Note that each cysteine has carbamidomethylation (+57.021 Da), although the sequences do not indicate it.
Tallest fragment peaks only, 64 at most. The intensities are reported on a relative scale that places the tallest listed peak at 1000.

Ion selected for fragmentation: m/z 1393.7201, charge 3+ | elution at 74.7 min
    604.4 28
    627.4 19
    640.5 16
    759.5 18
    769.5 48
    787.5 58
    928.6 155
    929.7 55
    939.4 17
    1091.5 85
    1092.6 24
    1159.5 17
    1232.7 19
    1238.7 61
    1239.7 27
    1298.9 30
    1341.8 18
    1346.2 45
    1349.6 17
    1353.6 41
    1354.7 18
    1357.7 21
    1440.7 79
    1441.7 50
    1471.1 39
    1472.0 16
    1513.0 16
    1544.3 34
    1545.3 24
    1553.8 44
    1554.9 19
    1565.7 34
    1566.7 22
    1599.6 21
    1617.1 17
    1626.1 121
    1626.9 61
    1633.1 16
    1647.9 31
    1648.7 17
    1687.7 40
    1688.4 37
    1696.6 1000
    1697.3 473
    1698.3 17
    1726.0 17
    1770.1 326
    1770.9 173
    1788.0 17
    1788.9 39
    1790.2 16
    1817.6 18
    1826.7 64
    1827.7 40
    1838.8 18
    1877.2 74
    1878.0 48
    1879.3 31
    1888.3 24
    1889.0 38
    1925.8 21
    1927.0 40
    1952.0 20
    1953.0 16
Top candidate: AAPSVTLFPPSSEELQAN[Deamidated]KATLVCLISDFYPGAVTVAWK (0.35); AAPSVTLFPPSSEELQANKATLVCLISDFYPGAVTVAWK as its M+1 isotope (0.35); AAPSVTLFPPSSEELQ[Deamidated]ANKATLVCLISDFYPGAVTVAWK (0.15)
Peak annotations (best match): y5 (604.4), b8-H2O (769.5), b8 (787.5), y9 (928.6), y9 13C (929.7), y10 (1091.5), y10 13C (1092.6), y11 (1238.7), y11 13C (1239.7), y12 (1353.6), y12 13C (1354.7), y13 (1440.7), y13 13C (1441.7), y14 (1553.8), y14 13C (1554.9), b30^2 (1626.1), y31^2 (1696.6), y32^2 (1770.1), y17 (1925.8), y35^2 (1927.0), b19-NH3 (1952.0), b19-NH3 13C (1953.0)

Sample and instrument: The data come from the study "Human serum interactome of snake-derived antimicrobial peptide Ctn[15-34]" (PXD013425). The analysed material came from Homo sapiens. Digestion protease: trypsin. Run on LTQ Orbitrap Velos, fragmented with CID. MS2 resolution: low (0.5 m/z tolerance).